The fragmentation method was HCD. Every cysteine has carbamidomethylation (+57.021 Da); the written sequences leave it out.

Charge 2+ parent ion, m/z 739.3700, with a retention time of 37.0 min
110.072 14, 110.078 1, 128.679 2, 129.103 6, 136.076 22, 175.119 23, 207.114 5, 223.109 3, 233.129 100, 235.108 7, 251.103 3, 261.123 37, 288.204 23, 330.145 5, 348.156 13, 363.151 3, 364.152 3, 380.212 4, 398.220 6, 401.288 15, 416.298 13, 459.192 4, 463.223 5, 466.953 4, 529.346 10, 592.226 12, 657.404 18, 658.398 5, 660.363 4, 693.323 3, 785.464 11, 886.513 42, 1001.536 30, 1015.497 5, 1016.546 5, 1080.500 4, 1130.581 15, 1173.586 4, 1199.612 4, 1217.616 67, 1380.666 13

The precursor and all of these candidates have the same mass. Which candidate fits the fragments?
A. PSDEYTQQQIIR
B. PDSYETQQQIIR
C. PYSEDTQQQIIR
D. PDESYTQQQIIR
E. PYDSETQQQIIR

C, sequence PYSEDTQQQIIR. Compare the matched b and y ions: 9 for A, 9 for B, 14 for C, 9 for D and 11 for E.

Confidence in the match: 0.99
Ions assigned: 136.076 = imm(Y), 175.119 = y1, 223.109 = int. YS-CO, 233.129 = a2, 251.103 = int. YS, 261.123 = b2, 288.204 = y2, 330.145 = b3-H2O, 348.156 = b3, 401.288 = y3, 459.192 = b4-H2O, 529.346 = y4, 592.226 = b5, 657.404 = y5, 785.464 = y6, 886.513 = y7, 1001.536 = y8, 1130.581 = y9, 1199.612 = y10-H2O, 1217.616 = y10, 1380.666 = y11